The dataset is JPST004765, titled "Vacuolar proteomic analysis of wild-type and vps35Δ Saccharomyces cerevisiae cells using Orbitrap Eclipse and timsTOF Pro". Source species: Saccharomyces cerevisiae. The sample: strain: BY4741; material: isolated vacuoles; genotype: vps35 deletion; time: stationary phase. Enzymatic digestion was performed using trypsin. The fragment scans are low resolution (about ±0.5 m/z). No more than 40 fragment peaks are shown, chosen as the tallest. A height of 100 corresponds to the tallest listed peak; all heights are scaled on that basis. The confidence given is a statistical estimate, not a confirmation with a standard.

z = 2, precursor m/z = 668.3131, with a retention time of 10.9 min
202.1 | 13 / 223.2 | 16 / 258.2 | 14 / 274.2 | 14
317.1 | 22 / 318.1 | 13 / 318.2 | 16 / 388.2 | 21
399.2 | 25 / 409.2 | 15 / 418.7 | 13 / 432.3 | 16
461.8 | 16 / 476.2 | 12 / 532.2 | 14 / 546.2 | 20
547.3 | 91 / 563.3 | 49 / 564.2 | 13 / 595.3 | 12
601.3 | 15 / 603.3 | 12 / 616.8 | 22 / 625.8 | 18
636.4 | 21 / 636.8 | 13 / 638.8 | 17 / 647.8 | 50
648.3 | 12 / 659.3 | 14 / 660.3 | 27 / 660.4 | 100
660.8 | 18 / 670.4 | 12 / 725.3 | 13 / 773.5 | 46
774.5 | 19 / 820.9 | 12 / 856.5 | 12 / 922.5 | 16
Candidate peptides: {"SNDVM[Oxidation]IIDNNGK": "confident"}
Elemental formula: C53H90N16O22S
Share of listed intensity explained: 50%
Bonds covered: 6 of 11
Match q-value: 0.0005
Source protein: Pheromone-processing carboxypeptidase KEX1 (KEX1, P09620)
Neutral mass: 1334.612 Da
Order taken from the database: S1-N2, V4-M5, N9-K12
Ions assigned: 432.3 = y4, 547.3 = y5, 660.4 = y6, 773.5 = y7, 202.1 = b2, 317.1 = b3, 563.3 = b5, 399.2 = b4-NH3, 546.2 = b5-NH3, 388.2 = a4, 648.3 = a6, 564.2 = b5 iso1, 774.5 = y7 iso1